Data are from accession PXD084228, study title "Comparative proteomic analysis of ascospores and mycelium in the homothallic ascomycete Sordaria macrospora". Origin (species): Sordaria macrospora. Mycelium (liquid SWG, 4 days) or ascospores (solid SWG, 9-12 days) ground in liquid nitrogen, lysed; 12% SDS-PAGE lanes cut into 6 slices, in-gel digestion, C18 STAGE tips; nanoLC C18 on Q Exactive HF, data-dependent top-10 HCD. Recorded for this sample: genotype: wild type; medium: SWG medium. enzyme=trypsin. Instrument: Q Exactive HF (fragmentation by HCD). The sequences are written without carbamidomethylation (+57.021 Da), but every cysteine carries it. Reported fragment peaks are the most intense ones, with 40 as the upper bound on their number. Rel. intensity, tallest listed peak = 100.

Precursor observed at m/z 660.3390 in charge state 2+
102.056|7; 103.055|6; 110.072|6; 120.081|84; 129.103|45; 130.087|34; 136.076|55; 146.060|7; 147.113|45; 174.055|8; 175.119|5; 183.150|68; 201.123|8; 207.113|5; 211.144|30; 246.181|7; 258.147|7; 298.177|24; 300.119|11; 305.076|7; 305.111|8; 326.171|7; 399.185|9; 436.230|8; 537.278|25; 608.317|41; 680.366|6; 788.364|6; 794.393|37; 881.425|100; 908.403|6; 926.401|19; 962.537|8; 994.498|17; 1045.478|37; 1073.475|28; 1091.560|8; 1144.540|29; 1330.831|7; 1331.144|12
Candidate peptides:
- LDPLSWATGGFR (confidence 0.99)
Mods: none
Elemental formula: C61H90N16O17
Calculated mass: 1318.6670 Da
Mass error: -2.7 ppm
Bond coverage: 8 of 11
Species: Sordaria macrospora
Observed mass: 1318.663 Da
Labelled peaks: 120.081 Imm-F, 175.119 y1, 183.150 int(PL-CO), 201.123 a2, 211.144 int(PL), 298.177 a3, 326.171 b3, 436.230 y4, 537.278 y5, 608.317 y6, 794.393 y7, 881.425 y8, 1091.560 y10